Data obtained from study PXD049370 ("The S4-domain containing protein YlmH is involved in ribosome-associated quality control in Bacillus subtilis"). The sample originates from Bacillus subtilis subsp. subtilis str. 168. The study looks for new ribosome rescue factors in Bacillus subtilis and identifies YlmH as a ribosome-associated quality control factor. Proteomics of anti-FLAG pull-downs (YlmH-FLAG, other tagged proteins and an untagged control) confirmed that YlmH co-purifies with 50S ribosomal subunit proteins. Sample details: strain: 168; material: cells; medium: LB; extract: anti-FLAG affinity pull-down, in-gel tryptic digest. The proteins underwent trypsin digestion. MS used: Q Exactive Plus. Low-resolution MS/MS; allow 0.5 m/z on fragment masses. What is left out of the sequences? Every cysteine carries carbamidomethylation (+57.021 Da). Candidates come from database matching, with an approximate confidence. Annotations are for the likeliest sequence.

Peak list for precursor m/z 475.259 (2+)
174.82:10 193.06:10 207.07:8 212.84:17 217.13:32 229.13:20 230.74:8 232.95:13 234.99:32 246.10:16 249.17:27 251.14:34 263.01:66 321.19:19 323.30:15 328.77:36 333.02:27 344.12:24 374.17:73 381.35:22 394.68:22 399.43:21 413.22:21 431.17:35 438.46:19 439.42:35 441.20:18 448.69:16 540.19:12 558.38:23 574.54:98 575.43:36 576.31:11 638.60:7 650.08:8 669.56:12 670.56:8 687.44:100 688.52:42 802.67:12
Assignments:
y2 +AR 246.10
y3 +Q 374.17
y5 +TV 574.54
y6 +L 687.44
y6 2+ 344.12
y7 +D 802.67
b2 +FD 263.01
y2-NH3 229.13
b5-H2O 558.38
a2 234.99
y5 isotope 575.43
y6 isotope 688.52
Ranking:
1) FDLTVQAR (0.99)
Matched intensity: 51%
Bonds covered: 5 of 7
Source protein: Surfactin synthase subunit 1 (srfAA, P27206)
Observed mass: 948.503 Da